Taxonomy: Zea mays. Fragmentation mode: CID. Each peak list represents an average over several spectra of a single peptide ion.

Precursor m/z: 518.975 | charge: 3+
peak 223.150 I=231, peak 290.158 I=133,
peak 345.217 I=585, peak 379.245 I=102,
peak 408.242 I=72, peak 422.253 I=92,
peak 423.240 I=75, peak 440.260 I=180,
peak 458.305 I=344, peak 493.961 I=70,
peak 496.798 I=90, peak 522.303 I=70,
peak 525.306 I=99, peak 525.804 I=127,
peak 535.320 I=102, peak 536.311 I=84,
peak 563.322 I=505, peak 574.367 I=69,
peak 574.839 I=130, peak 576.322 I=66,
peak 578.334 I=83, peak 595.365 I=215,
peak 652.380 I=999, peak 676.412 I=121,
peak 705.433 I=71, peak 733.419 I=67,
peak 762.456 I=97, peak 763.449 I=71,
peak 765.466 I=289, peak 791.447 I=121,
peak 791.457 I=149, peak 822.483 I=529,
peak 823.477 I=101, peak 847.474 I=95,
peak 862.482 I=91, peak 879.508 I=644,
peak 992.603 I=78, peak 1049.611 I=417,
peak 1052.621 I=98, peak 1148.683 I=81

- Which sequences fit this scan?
    HLGVVGLGGLGHVAVK(ac)	99%

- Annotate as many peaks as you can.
  a2+ 223.15
b3-H2O+ 290.16
y9++ 440.26
y4+ 458.31
y10++ 496.80
y11++ 525.31
y11++ 13C 525.80
b6+ 563.32
y12++ 574.84
y5-NH3+ 578.33
y5+ 595.37
y6+ 652.38
b7+ 676.41
a8+ 705.43
b8+ 733.42
y7+ 765.47
y8+ 822.48
y8+ 13C 823.48
y9-NH3+ 862.48
y9+ 879.51
y10+ 992.60
y11+ 1049.61
y12+ 1148.68

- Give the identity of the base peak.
  Ion y6+ is the peak at m/z 652.380: the last 6 residues (GHVAVK), charge 1+.

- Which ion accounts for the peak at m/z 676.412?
  m/z: 676.412 | Ion: b7+ | Description: the first 7 residues (HLGVVGL), charge 1+

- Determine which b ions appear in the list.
  b6, b7 and b8.